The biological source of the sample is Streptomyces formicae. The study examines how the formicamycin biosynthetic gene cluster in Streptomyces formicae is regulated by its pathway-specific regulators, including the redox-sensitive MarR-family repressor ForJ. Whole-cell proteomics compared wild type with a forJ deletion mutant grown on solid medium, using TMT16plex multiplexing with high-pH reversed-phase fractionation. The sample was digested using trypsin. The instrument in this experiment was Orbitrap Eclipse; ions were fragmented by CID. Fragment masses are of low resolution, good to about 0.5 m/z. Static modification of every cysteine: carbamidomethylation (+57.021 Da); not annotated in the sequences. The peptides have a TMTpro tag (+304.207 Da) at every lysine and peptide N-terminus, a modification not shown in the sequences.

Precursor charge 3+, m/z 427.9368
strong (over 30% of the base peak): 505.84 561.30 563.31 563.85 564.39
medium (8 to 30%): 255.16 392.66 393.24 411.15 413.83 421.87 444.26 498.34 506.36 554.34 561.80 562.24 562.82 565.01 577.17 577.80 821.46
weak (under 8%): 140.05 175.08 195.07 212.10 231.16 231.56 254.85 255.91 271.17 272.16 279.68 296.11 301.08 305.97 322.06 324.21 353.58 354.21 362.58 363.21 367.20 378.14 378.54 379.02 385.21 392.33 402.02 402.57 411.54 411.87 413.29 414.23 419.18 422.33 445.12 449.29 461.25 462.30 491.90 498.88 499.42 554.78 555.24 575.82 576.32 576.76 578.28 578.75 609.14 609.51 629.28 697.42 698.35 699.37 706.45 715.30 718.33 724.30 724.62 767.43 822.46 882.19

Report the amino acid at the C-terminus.
That is arginine (R).

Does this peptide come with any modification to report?
No reportable modification.

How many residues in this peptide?
Its length is 8 residues.

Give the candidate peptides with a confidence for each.
  RPPELLPR	confident

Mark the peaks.
175.08 [y1 +R] | 385.21 [y3 +LP] | 498.34 [y4 +L] | 724.30 [y6 +PE] | 821.46 [y7 +P] | 411.15 [y7 2+] | 461.25 [b1 +R] | 392.66 [b4 2+ +PPE] | 449.29 [b5 2+ +L] | 505.84 [b6 2+ +L] | 554.34 [b7 2+ +P] | 255.16 [y2-NH3] | 822.46 [y7 iso1]

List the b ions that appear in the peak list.
b1, b4, b5, b6 and b7.

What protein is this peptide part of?
Succinate dehydrogenase flavoprotein subunit (KY5_5206c, A0A291QFH3), residues 320 to 327 (shared; other genes: 1).

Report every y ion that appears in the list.
y1, y3, y4, y6 and y7.